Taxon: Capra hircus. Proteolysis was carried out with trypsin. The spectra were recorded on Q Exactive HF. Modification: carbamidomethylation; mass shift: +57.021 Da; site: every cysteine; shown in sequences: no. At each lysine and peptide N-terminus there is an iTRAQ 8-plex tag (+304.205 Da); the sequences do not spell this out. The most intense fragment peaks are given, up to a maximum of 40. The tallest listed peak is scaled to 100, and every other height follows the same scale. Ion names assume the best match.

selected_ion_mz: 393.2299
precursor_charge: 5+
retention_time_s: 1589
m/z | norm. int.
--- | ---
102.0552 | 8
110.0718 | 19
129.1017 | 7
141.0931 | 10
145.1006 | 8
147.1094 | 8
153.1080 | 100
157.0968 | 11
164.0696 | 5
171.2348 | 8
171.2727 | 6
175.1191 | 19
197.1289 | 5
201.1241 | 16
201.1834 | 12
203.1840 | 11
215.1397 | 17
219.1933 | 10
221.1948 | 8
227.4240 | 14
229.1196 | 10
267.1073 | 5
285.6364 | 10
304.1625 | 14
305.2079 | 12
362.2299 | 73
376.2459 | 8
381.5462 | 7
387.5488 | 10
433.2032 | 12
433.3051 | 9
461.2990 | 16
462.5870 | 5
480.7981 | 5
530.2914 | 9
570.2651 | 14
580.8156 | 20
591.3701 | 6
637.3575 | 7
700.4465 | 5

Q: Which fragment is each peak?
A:
b(1): 362.2299
y(7)²⁺: 580.8156
y(1): 175.1191
immonium H: 110.0718
int IT: 215.1397
b(2): 461.2990
int VE-CO: 201.1241
y(4): 570.2651
y(2): 304.1625
y(3): 433.2032
y(7)³⁺: 387.5488
y(4)²⁺: 285.6364
int VE: 229.1196
a(2): 433.3051
y(6)²⁺: 530.2914
immonium E: 102.0552
y(8)²⁺: 637.3575
int IT-H2O: 197.1289
int HE: 267.1073

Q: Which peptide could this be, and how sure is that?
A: GVVEITGKHEER
Estimated probability: 99%

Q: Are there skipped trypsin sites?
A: Missed sites: 1, after K8.

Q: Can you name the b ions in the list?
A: b1 and b2.

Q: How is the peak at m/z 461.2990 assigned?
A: The signal at m/z 461.2990 corresponds to b(2), namely the first 2 residues (GV), charge 1+.